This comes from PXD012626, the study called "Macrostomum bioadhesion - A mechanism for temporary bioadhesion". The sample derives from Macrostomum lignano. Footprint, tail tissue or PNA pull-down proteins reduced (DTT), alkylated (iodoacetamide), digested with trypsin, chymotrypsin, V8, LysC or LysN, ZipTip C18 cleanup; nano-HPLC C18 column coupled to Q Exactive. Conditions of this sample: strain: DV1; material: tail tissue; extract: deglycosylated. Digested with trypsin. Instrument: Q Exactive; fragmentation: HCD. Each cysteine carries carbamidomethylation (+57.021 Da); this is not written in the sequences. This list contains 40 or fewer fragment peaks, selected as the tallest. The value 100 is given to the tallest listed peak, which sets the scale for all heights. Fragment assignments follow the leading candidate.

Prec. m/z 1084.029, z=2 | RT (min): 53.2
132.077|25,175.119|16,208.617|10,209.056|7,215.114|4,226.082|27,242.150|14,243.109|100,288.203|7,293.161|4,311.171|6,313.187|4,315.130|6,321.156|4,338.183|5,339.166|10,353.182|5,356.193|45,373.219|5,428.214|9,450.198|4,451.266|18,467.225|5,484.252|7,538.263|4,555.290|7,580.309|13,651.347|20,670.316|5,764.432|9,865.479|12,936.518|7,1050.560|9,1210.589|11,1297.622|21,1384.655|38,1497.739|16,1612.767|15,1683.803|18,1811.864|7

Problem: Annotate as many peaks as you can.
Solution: 175.12 y1 | 215.11 a2 | 226.08 b2-NH3 | 242.15 int. QL | 243.11 b2 | 288.20 y2 | 313.19 int. LQA | 315.13 int. QAD | 338.18 b3-H2O | 339.17 b3-NH3 | 356.19 b3 | 428.21 int. LQAD | 451.27 y3 | 467.23 b4-NH3 | 484.25 b4 | 538.26 b5-NH3 | 555.29 b5 | 580.31 y4 | 651.35 y5 | 670.32 b6 | 764.43 y6 | 865.48 y7 | 936.52 y8 | 1050.56 y9 | 1210.59 y10 | 1297.62 y11 | 1384.66 y12 | 1497.74 y13 | 1612.77 y14 | 1683.80 y15 | 1811.86 y16

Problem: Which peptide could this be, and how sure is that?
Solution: NQLQADLSSCNATLAEYLR
Conf.: confident
Other candidates: n/a

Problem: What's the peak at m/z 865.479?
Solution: It is y7 at m/z 865.479: the last 7 residues (TLAEYLR), charge 1+.

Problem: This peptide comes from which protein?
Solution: IF rod domain-containing protein (BOX15_Mlig002432g2, A0A267DRI3), residues 412 to 430; it is shared, with other genes numbering 3.

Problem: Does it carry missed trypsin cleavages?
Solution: None present.

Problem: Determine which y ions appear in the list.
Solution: y1, y2, y3, y4, y5, y6, y7, y8, y9, y10, y11, y12, y13, y14, y15 and y16.